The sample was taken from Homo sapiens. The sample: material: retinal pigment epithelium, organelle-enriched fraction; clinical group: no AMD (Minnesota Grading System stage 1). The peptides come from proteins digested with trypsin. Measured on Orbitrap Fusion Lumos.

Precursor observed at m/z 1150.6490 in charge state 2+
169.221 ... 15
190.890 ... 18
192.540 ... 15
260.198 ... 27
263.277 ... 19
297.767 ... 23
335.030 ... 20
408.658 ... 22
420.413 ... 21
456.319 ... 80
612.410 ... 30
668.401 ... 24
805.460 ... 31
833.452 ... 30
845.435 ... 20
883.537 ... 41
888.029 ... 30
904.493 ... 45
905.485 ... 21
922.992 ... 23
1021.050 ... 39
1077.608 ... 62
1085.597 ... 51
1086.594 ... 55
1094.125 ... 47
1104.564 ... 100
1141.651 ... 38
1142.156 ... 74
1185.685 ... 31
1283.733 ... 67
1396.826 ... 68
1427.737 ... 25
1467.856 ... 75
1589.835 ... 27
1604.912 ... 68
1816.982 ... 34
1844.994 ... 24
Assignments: 260.20 = y2, 456.32 = y4, 612.41 = y6, 883.54 = y8, 1085.60 = y10, 1283.73 = y12, 1396.83 = y13, 1467.86 = y14, 1604.91 = y15, 1094.13 = y21++, 833.45 = b8, 904.49 = b9, 1844.99 = b18, 922.99 = b18++, 1021.05 = b20++, 1077.61 = b21++, 805.46 = a8, 1141.65 = prec-H2O++, 1142.16 = prec-NH3++, 1086.59 = y10 M+1
Peptide call: LPSVEGLHAIVVSDRDGVPVIK (confident)
Modifications: none | Calculated monoisotopic mass: 2299.2900 Da | Precursor mass error: -2.8 ppm | Share of listed intensity explained: 68% | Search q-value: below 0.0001 | Protein match: Ragulator complex protein LAMTOR3 (LAMTOR3, Q9UHA4) | Residues: 13-34 | Taxon: Homo sapiens